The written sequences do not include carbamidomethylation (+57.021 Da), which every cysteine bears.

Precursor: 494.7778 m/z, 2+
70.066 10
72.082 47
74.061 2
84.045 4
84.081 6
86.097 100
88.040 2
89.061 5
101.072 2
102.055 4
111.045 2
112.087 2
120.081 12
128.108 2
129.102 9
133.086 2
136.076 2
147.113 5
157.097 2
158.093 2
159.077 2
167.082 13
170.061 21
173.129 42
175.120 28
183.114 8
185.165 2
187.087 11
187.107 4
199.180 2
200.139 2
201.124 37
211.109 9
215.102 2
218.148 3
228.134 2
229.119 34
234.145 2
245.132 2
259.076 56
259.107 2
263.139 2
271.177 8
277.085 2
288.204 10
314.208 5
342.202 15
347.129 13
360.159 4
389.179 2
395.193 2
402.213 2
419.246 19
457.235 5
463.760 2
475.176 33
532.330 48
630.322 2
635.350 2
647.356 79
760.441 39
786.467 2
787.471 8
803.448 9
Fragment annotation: y1+ +R = 175.120, y2+ +L = 288.204, y3+ +M = 419.246, y4+ +L = 532.330, y5+ +D = 647.356, y6+ +L = 760.441, b2+ +(+27.99)-TV = 229.119, b3+ +L = 342.202, b4+ +D = 457.235, y1-NH3+ = 158.093, y2-NH3+ = 271.177, b2-H2O+ = 211.109, a1+ = 102.055, a2+ = 201.124, a3+ = 314.208, int LM = 245.132, int DLM = 360.159, imm(V) = 72.082, imm(T) = 74.061, imm(L/I) = 86.097, imm(D) = 88.040, imm(R-NH3) = 112.087
Best match: (+27.99)-TVLDLMLR (moderate) or T(+27.99)VLDLMLR (very low)
The doubt is over which residue is modified.
Source protein: ATP citrate synthase (acl2, A0A8S8ZNP2)

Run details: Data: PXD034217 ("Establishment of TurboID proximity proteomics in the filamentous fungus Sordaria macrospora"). Organism(s): Sordaria macrospora. Experimental condition: material: mycelium; medium: Sordaria Westergaard's medium with 50 nM biotin and 40 mg/L arginine; time: 4 days growth; treatment: biotin boost 10 µM, 30 min; extract: biotin affinity purification (Strep-Tactin). For digestion, trypsin was used. Acquired on Q Exactive HF. Fragment m/z values are singly charged equivalents where a charge could be assigned, and as recorded otherwise.